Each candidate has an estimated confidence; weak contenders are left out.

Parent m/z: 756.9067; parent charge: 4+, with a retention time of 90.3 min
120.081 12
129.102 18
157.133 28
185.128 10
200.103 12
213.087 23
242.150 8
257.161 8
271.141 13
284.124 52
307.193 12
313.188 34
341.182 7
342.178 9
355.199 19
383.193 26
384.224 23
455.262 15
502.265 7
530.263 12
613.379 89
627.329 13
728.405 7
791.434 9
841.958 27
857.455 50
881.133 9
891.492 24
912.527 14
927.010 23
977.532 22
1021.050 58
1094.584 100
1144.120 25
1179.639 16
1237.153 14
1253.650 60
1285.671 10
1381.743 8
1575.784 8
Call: ALQAAPDAVFSTAVTSLKPEDALDPNRVK [99%]
Elemental formula: C133H218N36O44
Theoretical neutral mass: 3023.5928 Da
Species: Pisum sativum
Residues the ladder does not order: A1-L2, S16-L17, P19-D21, A22-L23, P25-K29
Peaks accounted for: y5 613.379, y5++ 307.193, y6 728.405, y8 912.527, y11 1253.650, y11++ 627.329, y12 1381.743, y14++ 791.434, y15++ 841.958, y16++ 891.492, y17++ 927.010, y18++ 977.532, y19++ 1021.050, y20++ 1094.584, y21++ 1144.120, y22++ 1179.639, y23++ 1237.153, y24++ 1285.671, y24+++ 857.455, y25+++ 881.133, b2 185.128, b3 313.188, b4 384.224, b5 455.262, y1-H2O 129.102, a2 157.133, internal QA 200.103, internal PD 213.087, internal LQ 242.150, internal QAA 271.141, internal APD 284.124, internal KPE 355.199, internal PDAV 383.193, internal PDAVF 530.263, F immonium 120.081

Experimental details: Taxon: Lathyrus oleraceus. Experimental condition: material: chloroplast membrane fraction; extract: sucrose gradient membrane fraction, in-gel tryptic digest. Protein cleavage by trypsin. Instrument for these spectra: Orbitrap Eclipse.